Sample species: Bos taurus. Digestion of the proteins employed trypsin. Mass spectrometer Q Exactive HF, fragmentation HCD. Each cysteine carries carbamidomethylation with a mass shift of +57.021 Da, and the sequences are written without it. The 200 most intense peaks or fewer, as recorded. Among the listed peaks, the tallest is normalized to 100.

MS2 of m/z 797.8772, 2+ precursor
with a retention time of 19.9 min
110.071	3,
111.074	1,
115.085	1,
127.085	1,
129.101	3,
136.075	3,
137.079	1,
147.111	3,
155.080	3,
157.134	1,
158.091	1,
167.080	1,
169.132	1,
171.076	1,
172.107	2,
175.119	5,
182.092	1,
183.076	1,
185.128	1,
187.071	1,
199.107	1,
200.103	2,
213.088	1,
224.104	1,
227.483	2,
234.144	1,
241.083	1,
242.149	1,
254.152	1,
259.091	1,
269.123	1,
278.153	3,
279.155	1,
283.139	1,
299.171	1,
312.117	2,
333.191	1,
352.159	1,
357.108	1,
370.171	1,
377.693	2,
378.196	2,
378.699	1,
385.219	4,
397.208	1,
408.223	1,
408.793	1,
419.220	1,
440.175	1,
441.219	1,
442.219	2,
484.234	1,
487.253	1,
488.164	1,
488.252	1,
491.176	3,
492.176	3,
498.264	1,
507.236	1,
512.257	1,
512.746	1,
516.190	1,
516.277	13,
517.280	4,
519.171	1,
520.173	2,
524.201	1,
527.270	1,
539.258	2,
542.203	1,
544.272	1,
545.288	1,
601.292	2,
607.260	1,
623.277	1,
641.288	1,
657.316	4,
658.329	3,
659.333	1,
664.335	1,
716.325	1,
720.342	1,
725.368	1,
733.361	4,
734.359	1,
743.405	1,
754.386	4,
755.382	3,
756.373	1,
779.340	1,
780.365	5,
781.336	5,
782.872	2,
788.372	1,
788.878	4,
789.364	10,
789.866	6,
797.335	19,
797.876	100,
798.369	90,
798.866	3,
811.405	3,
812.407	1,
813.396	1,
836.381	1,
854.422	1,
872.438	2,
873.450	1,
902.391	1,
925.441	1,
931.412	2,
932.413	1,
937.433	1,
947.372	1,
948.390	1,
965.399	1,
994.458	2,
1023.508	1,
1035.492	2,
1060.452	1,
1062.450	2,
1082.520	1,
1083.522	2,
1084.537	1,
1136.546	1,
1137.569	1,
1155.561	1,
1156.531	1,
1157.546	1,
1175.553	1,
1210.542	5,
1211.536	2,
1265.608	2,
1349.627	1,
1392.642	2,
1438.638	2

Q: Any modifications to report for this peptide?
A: None.

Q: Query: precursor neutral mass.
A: (m/z − 1.00728) × 2 = 1593.740 Da.

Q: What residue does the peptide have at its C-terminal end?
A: Arginine, written R.

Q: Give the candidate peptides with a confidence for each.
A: RLDSEGGSEMLSSAR
Estimated probability: 95%

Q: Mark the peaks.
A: 158.091 -> y1-NH3, 175.119 -> y1, 333.191 -> y3, 385.219 -> b3, 516.277 -> y5-NH3, 517.280 -> y5-NH3 13C, 601.292 -> b5, 623.277 -> b12-NH3 2+, 641.288 -> b6-NH3, 658.329 -> b6, 659.333 -> b6 13C, 664.335 -> y6, 788.878 -> p-H2O 2+, 789.364 -> p-NH3 2+, 789.866 -> p-NH3 2+ 13C, 797.876 -> p 2+, 931.412 -> b9, 932.413 -> b9 13C, 937.433 -> y9, 994.458 -> y10, 1062.450 -> b10, 1157.546 -> b11-H2O, 1175.553 -> b11, 1210.542 -> y12, 1211.536 -> y12 13C, 1349.627 -> b13, 1438.638 -> y14

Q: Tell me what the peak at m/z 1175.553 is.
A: It is b11 at m/z 1175.553: the first 11 residues (RLDSEGGSEML), charge 1+.

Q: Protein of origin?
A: ENDOD1 protein (ENDOD1, A7YY77), residues 295 to 309.

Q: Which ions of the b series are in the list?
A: b3, b5, b6, b9, b10, b11 and b13.

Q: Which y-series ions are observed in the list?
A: y1, y3, y6, y9, y10, y12 and y14.